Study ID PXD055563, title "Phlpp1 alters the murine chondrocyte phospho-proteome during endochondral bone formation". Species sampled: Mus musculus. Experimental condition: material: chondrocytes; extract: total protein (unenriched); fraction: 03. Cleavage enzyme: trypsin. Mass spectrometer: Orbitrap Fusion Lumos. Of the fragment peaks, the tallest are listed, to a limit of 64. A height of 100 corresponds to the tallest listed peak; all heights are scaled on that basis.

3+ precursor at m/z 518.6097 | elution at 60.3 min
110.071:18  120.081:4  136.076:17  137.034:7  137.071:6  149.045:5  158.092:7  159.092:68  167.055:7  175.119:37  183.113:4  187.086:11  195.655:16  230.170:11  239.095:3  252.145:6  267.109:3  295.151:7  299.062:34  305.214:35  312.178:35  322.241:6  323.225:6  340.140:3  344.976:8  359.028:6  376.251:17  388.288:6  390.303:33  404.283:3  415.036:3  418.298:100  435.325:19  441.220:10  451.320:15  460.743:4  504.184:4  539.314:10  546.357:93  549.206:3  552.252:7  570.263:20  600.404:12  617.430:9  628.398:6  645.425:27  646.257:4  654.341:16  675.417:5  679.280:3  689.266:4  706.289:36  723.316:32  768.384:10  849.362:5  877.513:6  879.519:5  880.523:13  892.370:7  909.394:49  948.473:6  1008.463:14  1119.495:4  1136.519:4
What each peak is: 175.119 is y1 | 312.178 is y2 | 441.220 is y3 | 570.263 is y4 | 723.316 is y5 | 909.394 is y6 | 1008.463 is y7 | 1136.519 is y8 | 418.298 is b1 | 546.357 is b2 | 645.425 is b3 | 158.092 is y1-NH3 | 295.151 is y2-NH3 | 552.252 is y4-H2O | 706.289 is y5-NH3 | 892.370 is y6-NH3 | 1119.495 is y8-NH3 | 628.398 is b3-NH3 | 390.303 is a1 | 617.430 is a3 | 267.109 is internal EH | 340.140 is internal WH(ox) | 549.206 is internal H(ox)EEH | 110.071 is imm H | 159.092 is imm W | 305.214 is cleaved tag
Interpretation: (tmtpro)-IQVWH(ox)EEHR, 0.90
Modifications: a TMTpro tag on the N-terminus and oxidation on H5
Calculated monoisotopic mass: 1552.8071 Da
Intensity explained: 67%
Bonds covered: 8 of 8
Source protein: Moesin (Msn, P26041)
Location: 172-180
Protein's organism: Mus musculus
Precursor neutral mass: 1552.807 Da
Order taken from the database: none